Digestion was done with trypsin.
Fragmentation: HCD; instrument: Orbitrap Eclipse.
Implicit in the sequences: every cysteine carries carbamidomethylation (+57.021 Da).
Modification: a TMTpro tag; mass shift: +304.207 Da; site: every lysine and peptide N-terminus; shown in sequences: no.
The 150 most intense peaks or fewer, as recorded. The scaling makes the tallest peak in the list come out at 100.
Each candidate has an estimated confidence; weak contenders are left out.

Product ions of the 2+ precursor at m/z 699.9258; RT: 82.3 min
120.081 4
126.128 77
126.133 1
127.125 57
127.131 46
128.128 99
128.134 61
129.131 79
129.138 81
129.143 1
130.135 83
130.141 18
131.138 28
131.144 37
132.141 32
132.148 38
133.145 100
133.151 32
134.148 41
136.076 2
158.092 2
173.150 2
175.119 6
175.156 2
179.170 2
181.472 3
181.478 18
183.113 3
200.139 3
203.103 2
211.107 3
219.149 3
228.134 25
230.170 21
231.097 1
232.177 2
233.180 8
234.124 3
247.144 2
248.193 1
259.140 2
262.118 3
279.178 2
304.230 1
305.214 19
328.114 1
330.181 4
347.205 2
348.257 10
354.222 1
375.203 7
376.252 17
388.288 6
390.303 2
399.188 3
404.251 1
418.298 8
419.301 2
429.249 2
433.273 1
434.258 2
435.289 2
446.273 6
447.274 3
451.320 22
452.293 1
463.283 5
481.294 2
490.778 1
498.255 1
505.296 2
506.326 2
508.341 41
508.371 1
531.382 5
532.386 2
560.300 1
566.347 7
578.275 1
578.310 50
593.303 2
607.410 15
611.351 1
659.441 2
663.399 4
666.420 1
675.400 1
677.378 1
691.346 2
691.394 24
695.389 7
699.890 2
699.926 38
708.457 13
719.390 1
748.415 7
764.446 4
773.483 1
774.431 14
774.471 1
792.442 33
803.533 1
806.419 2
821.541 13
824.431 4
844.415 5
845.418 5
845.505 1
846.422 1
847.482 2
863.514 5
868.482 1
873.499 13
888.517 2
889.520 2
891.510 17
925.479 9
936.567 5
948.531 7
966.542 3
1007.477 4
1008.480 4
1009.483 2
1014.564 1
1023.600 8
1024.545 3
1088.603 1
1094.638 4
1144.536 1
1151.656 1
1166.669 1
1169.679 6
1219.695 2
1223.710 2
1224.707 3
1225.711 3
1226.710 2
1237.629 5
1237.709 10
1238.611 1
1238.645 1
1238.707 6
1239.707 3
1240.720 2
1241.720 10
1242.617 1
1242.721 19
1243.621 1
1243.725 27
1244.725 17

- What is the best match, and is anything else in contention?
  ASDLTVGK (confident, 99%)

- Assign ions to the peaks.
  126.128 reporter ion | 126.133 reporter ion | 127.125 reporter ion | 127.131 reporter ion | 128.128 reporter ion | 128.134 reporter ion | 129.131 reporter ion | 129.138 reporter ion | 129.143 reporter ion | 130.135 reporter ion | 130.141 reporter ion | 131.138 reporter ion | 131.144 reporter ion | 132.141 reporter ion | 132.148 reporter ion | 133.145 reporter ion | 133.151 reporter ion | 134.148 reporter ion | 305.214 tag ion | 348.257 a1 | 376.252 b1 | 435.289 a2 | 451.320 y1 | 463.283 b2 | 508.341 y2 | 560.300 b3-18 | 578.310 b3 | 607.410 y3 | 663.399 a4 | 691.394 b4 | 699.926 prec^2+ | 708.457 y4 | 764.446 a5 | 774.431 b5-18 | 792.442 b5 | 803.533 y5-18 | 821.541 y5 | 863.514 a6 | 873.499 b6-18 | 891.510 b6 | 936.567 y6 | 948.531 b7 | 1023.600 y7

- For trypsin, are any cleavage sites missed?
  There are none.

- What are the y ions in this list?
  y1, y2, y3, y4, y5, y6 and y7.

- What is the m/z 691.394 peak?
  m/z 691.394 is assigned as b4, that is, the first 4 residues (ASDL), charge 1+.

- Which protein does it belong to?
  Voltage-dependent R-type calcium channel subunit alpha-1E (CACNA1E, Q15878, Homo sapiens), residues 1860 to 1867 (not unique: other genes encoding it, 1).